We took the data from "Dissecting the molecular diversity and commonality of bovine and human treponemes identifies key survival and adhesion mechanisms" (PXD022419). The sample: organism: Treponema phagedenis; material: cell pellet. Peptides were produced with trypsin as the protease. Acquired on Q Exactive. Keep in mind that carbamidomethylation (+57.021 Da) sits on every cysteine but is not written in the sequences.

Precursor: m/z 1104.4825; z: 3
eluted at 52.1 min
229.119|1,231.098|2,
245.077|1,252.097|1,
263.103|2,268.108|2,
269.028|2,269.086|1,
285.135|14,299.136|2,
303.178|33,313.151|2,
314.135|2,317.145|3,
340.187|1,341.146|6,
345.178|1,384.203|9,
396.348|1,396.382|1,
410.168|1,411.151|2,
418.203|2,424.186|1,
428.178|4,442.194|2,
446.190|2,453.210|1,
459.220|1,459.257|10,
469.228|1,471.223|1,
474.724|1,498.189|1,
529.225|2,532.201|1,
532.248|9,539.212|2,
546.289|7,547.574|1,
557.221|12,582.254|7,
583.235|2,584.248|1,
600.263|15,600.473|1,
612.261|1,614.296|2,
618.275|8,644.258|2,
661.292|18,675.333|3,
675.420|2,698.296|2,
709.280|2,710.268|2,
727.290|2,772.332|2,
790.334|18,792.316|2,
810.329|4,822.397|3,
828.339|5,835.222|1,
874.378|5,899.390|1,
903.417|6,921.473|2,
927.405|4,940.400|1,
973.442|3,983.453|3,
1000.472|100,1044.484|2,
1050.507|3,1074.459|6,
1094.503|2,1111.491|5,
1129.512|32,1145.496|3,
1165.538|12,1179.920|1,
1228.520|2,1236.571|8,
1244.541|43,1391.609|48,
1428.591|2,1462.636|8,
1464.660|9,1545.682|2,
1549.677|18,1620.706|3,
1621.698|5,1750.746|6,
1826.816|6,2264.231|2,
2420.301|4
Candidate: TNTETAPDQTDSTTVEASAFDEPIEENDQR
Estimated confidence: confident
Modifications: none
Calculated mass: 3310.4233 Da
Precursor mass error: +0.7 ppm
Identified fragments:
303.18 → y2
418.20 → y3
532.25 → y4
661.29 → y5
790.33 → y6
903.42 → y7
1000.47 → y8
1129.51 → y9
1244.54 → y10
1391.61 → y11
1462.64 → y12
1549.68 → y13
1620.71 → y14
317.15 → b3
446.19 → b4
618.28 → b6
644.26 → y5-NH3
983.45 → y8-NH3
299.14 → b3-H2O
428.18 → b4-H2O
529.23 → b5-H2O
600.26 → b6-H2O
698.30 → b7-NH3
940.40 → b9-H2O
229.12 → int(VE)
231.10 → int(TE)
245.08 → int(DE)
263.10 → int(FD)
340.19 → int(EPI)
341.15 → int(PDQ)
442.19 → int(PDQT)
469.23 → int(EPIE)
557.22 → int(PDQTD)
1621.70 → y14 isotope